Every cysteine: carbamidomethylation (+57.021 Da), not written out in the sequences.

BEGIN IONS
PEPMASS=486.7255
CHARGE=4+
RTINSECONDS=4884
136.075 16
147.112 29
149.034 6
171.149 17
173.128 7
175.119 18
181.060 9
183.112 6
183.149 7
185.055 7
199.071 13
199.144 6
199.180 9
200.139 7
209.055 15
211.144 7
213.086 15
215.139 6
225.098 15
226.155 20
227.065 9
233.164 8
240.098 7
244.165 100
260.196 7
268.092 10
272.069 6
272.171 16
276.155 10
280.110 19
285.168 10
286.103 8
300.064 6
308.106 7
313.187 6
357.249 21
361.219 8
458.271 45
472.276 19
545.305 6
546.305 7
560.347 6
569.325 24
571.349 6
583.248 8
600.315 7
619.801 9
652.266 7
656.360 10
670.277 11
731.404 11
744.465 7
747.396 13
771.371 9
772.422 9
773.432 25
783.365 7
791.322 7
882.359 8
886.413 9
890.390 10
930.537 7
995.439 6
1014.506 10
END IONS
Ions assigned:
147.11	y1
244.17	y2
357.25	y3
472.28	y4
569.33	y5
285.17	y5^2+
656.36	y6
886.41	y8
1014.51	y9
619.80	y11^2+
286.10	b2
226.16	y2-H2O
268.09	b2-H2O
890.39	b15-H2O^2+
Best match: [Acetyl]-NECFLSHKDDSPDLPK (probable, 85%); anything else (outside chance, 15%)
Calculated mass: 1942.8731 Da; From protein: Albumin (ALB, P02769); Position in protein: 123-138; Neutral mass: 1942.873 Da; Residues the ladder does not order: N1-E2, C3-L5, S6-H7

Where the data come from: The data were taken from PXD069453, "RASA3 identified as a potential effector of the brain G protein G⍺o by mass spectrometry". The sample was sourced from Mus musculus. Enzyme: trypsin. Acquired on Q Exactive Plus with HCD.